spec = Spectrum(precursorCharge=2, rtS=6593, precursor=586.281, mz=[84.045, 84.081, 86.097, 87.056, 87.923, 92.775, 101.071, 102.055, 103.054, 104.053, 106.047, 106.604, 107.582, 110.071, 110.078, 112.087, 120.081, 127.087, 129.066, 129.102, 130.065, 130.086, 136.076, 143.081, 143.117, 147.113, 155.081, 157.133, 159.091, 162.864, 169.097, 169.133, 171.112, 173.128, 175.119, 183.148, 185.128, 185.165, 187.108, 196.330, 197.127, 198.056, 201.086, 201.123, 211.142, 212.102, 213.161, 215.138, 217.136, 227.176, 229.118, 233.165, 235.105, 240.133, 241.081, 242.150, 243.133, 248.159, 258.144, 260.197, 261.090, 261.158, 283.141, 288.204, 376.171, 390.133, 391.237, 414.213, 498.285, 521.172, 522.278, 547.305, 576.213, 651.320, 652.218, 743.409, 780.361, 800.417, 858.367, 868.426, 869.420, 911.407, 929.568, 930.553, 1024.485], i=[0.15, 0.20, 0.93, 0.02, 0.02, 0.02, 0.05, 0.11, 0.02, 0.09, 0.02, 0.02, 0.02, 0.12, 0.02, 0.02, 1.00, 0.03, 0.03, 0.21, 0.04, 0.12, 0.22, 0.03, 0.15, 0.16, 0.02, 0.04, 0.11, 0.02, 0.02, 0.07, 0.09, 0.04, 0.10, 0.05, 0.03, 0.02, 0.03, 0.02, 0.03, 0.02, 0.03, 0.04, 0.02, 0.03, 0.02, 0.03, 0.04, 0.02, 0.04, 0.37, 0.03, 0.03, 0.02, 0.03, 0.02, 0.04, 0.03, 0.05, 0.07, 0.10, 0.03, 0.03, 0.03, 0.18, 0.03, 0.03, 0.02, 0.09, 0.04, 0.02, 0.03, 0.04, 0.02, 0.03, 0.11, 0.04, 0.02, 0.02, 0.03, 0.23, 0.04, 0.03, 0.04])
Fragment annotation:
147.11  y_1
260.20  y_2
391.24  y_3
522.28  y_4
651.32  y_5
780.36  y_6
911.41  y_7
1024.49  y_8
261.16  b_2
129.10  y_1-H2O
130.09  y_1-NH3
233.17  a_2
261.09  int. ME
376.17  int. MMI
390.13  int. MEE
521.17  int. MEEM
84.05  immonium E-H2O
84.08  immonium K-NH3
86.10  immonium L/I
102.06  immonium E
104.05  immonium M
120.08  immonium F
Possible peptides: {"FLMEEMMIK": 0.99}
Chemical formula: C52H86N10O14S3
Calculated mass: 1170.5487 Da
Bond coverage: 8 of 8
Protein match: Ras-related protein Rab (MEDL_11333, A0A8S3QP68)
Organism: Mytilus edulis
Stretches of unproven order: none

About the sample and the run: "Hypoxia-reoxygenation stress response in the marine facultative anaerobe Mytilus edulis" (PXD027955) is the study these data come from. Organism(s): Mytilus edulis. Cleavage enzyme: trypsin. Mass spectrometer used: Q Exactive.